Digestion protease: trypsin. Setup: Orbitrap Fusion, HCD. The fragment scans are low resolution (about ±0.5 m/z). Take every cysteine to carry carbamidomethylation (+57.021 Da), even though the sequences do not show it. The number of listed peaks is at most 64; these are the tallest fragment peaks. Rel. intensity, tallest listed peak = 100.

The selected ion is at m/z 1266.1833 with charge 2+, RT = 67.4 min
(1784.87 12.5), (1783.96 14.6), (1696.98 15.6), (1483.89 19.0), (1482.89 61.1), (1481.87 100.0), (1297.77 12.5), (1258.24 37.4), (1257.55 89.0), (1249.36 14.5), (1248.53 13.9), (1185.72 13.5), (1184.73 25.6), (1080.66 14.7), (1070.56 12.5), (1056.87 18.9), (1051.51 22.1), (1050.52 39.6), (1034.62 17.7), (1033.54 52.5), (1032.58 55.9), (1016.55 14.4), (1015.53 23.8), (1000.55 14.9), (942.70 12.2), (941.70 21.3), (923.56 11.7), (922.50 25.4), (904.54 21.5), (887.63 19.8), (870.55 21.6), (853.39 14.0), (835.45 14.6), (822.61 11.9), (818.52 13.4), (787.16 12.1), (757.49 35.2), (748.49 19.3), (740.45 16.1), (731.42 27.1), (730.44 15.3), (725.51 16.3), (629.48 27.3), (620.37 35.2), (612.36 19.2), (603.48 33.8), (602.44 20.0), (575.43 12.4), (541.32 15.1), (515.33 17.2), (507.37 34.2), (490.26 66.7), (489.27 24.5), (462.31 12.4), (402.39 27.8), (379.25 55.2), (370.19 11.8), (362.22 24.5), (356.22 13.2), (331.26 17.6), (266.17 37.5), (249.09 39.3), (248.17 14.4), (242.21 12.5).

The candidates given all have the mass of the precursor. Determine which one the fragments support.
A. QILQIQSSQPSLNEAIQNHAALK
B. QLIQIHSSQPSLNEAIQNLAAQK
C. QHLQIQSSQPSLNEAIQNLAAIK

QHLQIQSSQPSLNEAIQNLAAIK, candidate C. b and y ion matches: 4 for A, 2 for B and 23 for C.

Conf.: almost certain, 99%
Matched peaks:
  242.21 y(2)-H2O
  248.17 b(2)-H2O
  249.09 b(2)-NH3
  266.17 b(2)
  331.26 y(3)
  362.22 b(3)-NH3
  379.25 b(3)
  402.39 y(4)
  489.27 b(4)-H2O
  490.26 b(4)-NH3
  507.37 b(4)
  515.33 y(5)
  602.44 b(5)-H2O
  612.36 y(6)-NH3
  620.37 b(5)
  629.48 y(6)
  730.44 b(6)-H2O
  731.42 b(6)-NH3
  740.45 y(7)-NH3
  748.49 b(6)
  757.49 y(7)
  818.52 b(7)-NH3
  835.45 b(7)
  870.55 y(8)
  904.54 b(8)-H2O
  922.50 b(8)
  941.70 y(9)
  942.70 y(9) M+1
  1032.58 b(9)-H2O
  1050.52 b(9)
  1051.51 b(9) M+1
  1070.56 y(10)
  1184.73 y(11)
  1185.72 y(11) M+1
  1257.55 precursor-H2O++
  1297.77 y(12)
  1481.87 y(14)
  1482.89 y(14) M+1
  1696.98 y(16)
  1783.96 y(17)
  1784.87 y(17) M+1